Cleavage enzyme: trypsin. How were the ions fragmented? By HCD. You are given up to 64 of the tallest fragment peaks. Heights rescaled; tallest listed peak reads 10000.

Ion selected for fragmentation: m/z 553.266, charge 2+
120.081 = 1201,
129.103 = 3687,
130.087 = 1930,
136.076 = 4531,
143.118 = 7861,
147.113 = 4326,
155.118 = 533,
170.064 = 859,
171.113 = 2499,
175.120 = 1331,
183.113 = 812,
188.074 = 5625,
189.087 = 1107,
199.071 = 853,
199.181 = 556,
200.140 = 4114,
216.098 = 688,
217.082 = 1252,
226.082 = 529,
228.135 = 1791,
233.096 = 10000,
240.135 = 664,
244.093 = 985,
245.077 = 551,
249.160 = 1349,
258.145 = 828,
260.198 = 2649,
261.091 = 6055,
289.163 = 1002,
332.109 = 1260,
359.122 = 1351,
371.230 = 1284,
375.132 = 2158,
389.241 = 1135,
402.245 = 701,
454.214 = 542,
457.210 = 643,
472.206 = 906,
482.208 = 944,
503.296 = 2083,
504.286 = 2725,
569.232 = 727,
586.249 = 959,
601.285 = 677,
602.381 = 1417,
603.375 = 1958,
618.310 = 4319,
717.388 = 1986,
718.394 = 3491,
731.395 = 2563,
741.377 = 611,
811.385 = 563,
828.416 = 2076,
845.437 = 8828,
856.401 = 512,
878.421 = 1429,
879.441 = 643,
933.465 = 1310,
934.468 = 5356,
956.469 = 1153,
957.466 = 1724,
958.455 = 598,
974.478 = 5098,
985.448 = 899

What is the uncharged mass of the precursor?
1104.517 Da = 2 × (m/z − 1.00728).

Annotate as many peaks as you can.
147.113 → y1
260.198 → y2
389.241 → y3
618.310 → y5
731.395 → y6
845.437 → y7
974.478 → y8
261.091 → b2
375.132 → b3
129.103 → y1-H2O
130.087 → y1-NH3
371.230 → y3-H2O
601.285 → y5-NH3
828.416 → y7-NH3
956.469 → y8-H2O
233.096 → a2
200.140 → int NL-CO
216.098 → int EN-CO
217.082 → int DE-CO
226.082 → int EN-H2O
228.135 → int NL
244.093 → int EN
245.077 → int DE
359.122 → int NDE
472.206 → int LNDE

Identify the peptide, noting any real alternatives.
MENLNDELK
Probability correct: 99%

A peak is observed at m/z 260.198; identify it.
The ion y2 accounts for m/z 260.198: the last 2 residues (LK), charge 1+.

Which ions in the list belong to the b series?
b2 and b3.